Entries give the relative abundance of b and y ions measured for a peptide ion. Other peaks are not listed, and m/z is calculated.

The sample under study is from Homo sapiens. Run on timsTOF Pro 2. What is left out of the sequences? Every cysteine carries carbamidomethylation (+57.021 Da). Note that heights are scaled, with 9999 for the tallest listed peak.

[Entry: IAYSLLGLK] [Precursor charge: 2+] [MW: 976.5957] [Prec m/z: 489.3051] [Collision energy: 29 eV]
      m/z    height       Ion
-----------------------------
  317.218      8363        y3
  543.386      5000        y5
  630.419      8637        y6
  793.482      9999        y7
  864.519      5908        y8

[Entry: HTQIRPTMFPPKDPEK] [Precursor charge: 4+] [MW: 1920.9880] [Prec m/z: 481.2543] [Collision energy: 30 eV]
      m/z    height       Ion
-----------------------------
  239.114      8886        b2
  367.172      5078        b3
  373.208      5976        y3
  417.733      8305     b7 2+
  483.253      8412     b8 2+
  488.235      6718        y4
  556.787      9999     b9 2+
  713.383      4973        y6
  717.887      4973    b12 2+
  775.401      6083    b13 2+
  810.436      4233        y7
  834.458      3808        b7
  965.499      2910        b8
 1112.567      7299        b9

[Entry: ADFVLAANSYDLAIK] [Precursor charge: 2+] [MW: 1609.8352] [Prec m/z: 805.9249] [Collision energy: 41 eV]
      m/z    height       Ion
-----------------------------
  260.197      4372        y2
  334.140      9013        b3
  433.208      9999        b4
  444.318      4448        y4
  546.292      3535        b5
  559.345      6313        y5
  617.329      3347        b6
  688.366      3383        b7
  722.408      1027        y6
  802.409      3574        b8
  809.440      3725        y7
  889.441      1178        b9
  923.483      1787        y8
  994.520      1900        y9
 1065.557      5703       y10
 1178.642      1597       y11

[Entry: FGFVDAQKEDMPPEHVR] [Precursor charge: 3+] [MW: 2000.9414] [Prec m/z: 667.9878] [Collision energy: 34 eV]
      m/z    height       Ion
-----------------------------
  540.289      4682        y4
  566.261      1561        b5
  637.298      1012        b6
  637.342      6835        y5
  734.394      3755        y6
  776.365      5737    y13 2+
  825.899      4431    y14 2+
  865.435      1898        y7
  899.433      4599    y15 2+
  927.944      9999    y16 2+
  980.462      2700        y8
 1109.504      4978        y9
 1137.521       464       b10

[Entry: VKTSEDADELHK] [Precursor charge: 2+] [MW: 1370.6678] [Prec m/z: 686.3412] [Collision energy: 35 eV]
      m/z    height       Ion
-----------------------------
  284.172      7055        y2
  329.218      8481        b3
  526.298      5712        y4
  641.325      5444        y5
  660.320      9018        b6
  712.362      5268        y6
  827.389      4643        y7
  846.384      4821        b8
  956.432      9999        y8
  975.427      9462        b9
 1144.512      9999       y10

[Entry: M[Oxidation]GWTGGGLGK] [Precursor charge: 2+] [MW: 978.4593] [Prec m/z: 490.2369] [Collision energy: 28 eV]
      m/z    height       Ion
-----------------------------
  488.283      5781        y6
  492.191      9999        b4
  589.330      5546        y7
  663.256      8749        b7
  775.410      7812        y8
  832.431      9062        y9

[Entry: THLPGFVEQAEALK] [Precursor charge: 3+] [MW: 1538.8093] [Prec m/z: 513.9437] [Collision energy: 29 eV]
      m/z    height       Ion
-----------------------------
  239.114      1651        b2
  260.197      2668        y2
  327.174      4465     b6 2+
  331.234      1451        y3
  352.198      5537        b3
  460.277      1723        y4
  505.259      2505     b9 2+
  506.272      4646        b5
  531.314      2832        y5
  594.817      3447    y11 2+
  653.341      9999        b6
  659.372      4118        y6
  752.409      3574        b7
  788.415      7187        y7
  881.452      1797        b8
  887.483      2649        y8
 1009.510      2378        b9

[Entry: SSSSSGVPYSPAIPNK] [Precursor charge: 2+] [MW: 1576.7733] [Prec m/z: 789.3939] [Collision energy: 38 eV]
      m/z    height       Ion
-----------------------------
  358.208      7621        y3
  493.189      6747        b6
  592.257      5776        b7
  639.382      5048        y6
  726.414      5727        y7
  939.405      4321       b10
  986.531      9999        y9
 1085.599      4272       y10
 1220.579      3203       b13